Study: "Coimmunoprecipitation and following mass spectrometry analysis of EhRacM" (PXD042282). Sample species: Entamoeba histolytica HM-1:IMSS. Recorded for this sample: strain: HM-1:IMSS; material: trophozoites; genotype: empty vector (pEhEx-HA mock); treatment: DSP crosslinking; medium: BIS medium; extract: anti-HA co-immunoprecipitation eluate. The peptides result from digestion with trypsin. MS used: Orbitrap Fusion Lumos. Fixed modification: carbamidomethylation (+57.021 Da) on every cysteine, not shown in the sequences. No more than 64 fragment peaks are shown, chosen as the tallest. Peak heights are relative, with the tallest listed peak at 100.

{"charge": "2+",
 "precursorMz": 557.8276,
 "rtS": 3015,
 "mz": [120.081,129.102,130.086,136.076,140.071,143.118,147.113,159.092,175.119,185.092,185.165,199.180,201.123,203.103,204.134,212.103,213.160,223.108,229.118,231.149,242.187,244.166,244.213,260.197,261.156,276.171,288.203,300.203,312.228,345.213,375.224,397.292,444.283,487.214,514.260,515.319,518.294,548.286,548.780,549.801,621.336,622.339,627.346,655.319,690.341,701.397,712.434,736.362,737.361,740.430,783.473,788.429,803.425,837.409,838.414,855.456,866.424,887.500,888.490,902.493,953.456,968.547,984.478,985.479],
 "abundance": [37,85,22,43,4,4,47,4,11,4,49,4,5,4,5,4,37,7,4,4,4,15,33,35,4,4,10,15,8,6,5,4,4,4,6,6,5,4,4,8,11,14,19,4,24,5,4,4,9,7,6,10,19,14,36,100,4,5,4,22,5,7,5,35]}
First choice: VIVIGDTNVGK
Probability: 0.60
Alternatives: IVVIGDQSVGK (0.30)
The fragments do not clearly separate these candidates.
Neutral mass: 1113.641 Da
Peak annotations, assuming the first:
129.102: y1-H2O
130.086: y1-NH3
147.113: y1
185.165: a2
204.134: y2
213.160: b2
312.228: b3
518.294: y5
690.341: y7
803.425: y8
902.493: y9
968.547: b10
Probably mixed in: KFTDFGEIR, 2+, precursor 556.79. Ions: y1 175.119, b2 276.171, y2 288.203, y5 621.336, y6 736.362, y7 837.409, y8 984.478